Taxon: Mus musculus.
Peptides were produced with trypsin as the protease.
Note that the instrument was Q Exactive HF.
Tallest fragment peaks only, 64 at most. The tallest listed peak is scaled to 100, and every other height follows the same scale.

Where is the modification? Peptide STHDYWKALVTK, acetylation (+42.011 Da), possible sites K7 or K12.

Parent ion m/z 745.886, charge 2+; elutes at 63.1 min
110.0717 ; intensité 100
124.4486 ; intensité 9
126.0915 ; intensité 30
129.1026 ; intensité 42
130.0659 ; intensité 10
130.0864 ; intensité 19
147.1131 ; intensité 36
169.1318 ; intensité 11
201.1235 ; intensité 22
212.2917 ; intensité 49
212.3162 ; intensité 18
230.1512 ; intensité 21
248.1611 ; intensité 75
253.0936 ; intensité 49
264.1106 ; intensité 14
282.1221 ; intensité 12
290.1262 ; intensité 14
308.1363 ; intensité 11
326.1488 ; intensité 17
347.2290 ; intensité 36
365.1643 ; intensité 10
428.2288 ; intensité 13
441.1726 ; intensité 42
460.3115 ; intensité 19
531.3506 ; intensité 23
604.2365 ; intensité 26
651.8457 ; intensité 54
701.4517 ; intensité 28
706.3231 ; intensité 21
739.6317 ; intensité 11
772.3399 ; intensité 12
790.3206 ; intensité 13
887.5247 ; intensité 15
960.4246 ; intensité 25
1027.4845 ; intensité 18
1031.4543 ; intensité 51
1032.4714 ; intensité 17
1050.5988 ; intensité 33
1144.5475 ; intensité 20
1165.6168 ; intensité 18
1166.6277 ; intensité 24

Site: K7. Peptide: STHDYWK[Acetyl]ALVTK. ion(s): y2 at 248.1611, y3 at 347.2290 and b8 at 1031.4543 | fits: K7 | does not fit: K12.

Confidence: almost certain, 99%
Matched peaks: immonium H (110.0717); y2 (248.1611); y10(2+) (651.8457); b8 (1031.4543); internal-HD (253.0936); b4 (441.1726); y1-H2O (129.1026); y3 (347.2290); y1 (147.1131); y8 (1050.5988); immonium K(ac)-NH3 (126.0915); y6 (701.4517); b5 (604.2365); b7 (960.4246); y9 M+1 (1166.6277); y5 (531.3506); internal-VT (201.1235); y2-H2O (230.1512); b9 (1144.5475); y1-NH3 (130.0864); y4 (460.3115); y9 (1165.6168); b3 (326.1488); y7 (887.5247); b6 (790.3206); internal-WK[Acetyl]A (428.2288); b3-H2O (308.1363)